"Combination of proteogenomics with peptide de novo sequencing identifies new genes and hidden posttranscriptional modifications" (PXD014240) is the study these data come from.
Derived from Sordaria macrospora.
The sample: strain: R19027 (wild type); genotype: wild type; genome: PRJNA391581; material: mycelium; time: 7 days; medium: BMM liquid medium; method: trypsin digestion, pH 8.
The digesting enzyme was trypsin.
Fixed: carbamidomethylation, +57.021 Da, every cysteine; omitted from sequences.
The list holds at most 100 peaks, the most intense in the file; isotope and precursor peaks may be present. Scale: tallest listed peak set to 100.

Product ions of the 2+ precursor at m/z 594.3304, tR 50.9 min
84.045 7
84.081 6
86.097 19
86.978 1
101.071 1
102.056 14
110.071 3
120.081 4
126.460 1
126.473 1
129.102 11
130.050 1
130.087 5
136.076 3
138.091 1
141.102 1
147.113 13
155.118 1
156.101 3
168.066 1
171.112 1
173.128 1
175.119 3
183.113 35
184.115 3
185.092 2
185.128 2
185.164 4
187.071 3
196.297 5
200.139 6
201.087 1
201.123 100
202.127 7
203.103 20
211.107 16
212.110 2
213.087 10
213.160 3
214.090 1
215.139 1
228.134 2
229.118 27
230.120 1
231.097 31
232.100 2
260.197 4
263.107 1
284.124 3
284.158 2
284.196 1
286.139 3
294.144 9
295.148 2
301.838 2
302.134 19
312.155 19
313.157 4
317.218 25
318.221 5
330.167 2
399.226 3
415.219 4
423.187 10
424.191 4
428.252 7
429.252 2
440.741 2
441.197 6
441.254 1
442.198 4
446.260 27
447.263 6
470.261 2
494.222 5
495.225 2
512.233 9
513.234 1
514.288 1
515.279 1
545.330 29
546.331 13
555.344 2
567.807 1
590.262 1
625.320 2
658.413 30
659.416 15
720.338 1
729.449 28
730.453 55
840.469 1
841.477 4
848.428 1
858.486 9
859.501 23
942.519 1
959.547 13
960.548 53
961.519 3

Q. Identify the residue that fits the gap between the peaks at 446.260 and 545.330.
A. Between the peaks lies a gap of 99.070, matching valine (V), for which the residue mass is 99.068.

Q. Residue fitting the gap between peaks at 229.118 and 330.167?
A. The observed gap, 101.049, agrees with the residue mass of threonine (T), 101.048.

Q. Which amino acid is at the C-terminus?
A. It is lysine (K).

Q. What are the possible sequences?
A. EVTEALVEGLK
Assignment confidence: 0.99

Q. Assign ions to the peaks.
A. Imm-E-H2O 84.045, Imm-K-NH3 84.081, Imm-L/I 86.097, a1 102.056, y1-H2O 129.102, y1-NH3 130.087, y1 147.113, int GL 171.112, int AL 185.128, int LV-CO 185.164, int EG 187.071, int EA 201.087, a2 201.123, a2 13C 202.127, int TE-CO 203.103, b2-H2O 211.107, b2-H2O 13C 212.110, int TE-H2O 213.087, int LV 213.160, int TE-H2O 13C 214.090, b2 229.118, b2 13C 230.120, int TE 231.097, int TE 13C 232.100, y2 260.197, int TEA-H2O 284.124, int ALV 284.196, int VEG 286.139, int TEA 302.134, b3-H2O 312.155, b3-H2O 13C 313.157, y3 317.218, y3 13C 318.221, b3 330.167, int LVEG 399.226, int TEAL 415.219, y4-H2O 428.252, y4-H2O 13C 429.252, b4-H2O 441.197, b4-H2O 13C 442.198, y4 446.260, y4 13C 447.263, b5-H2O 512.233, b5-H2O 13C 513.234, y5 545.330, y5 13C 546.331, b6-H2O 625.320, y6 658.413, y6 13C 659.416, y7 729.449, y8 858.486, y9-NH3 942.519, y9 959.547

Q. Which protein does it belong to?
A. Uncharacterized protein (SMACR_05305, A0A8S8ZWL5), residues 338 to 348.

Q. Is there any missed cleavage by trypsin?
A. Missed cleavages: none.